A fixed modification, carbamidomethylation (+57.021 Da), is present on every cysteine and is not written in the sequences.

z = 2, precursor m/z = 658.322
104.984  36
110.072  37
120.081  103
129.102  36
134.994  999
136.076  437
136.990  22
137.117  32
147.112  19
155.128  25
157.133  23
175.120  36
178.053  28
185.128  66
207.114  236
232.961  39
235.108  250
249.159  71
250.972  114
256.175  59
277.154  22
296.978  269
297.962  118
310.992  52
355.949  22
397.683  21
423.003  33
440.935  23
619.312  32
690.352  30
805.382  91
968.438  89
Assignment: YALYDASFETK[Label:13C(6)15N(2)] (confident, 99%)
Mods: a heavy SILAC label on K11
Chemical formula: C55[13C]6H86N10[15N]2O20
Calculated mass: 1314.6223 Da
Intensity explained: 40%
Cleavages seen: 7 of 10
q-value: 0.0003
Source protein: Destrin (DSTN, P60981)
Order taken from the database: Y1-A2, S7-E9
Assigned peaks: y1 (155.13); y2 (256.18); y5 (619.31); y6 (690.35); y7 (805.38); y8 (968.44); b2 (235.11); y1-H2O (137.12); a2 (207.11); imm. F (120.08); imm. Y (136.08)

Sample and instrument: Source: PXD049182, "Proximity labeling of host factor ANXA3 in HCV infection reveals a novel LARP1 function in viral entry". Sample conditions: organism: Homo sapiens; hepatitis C virus; strain: Huh7.5; material: cell lysate streptavidin pull-down; extract: biotinylated proteins, streptavidin enrichment, in-gel trypsin digest. Protease: trypsin. Instrument used: Q Exactive. Fragmentation used: HCD.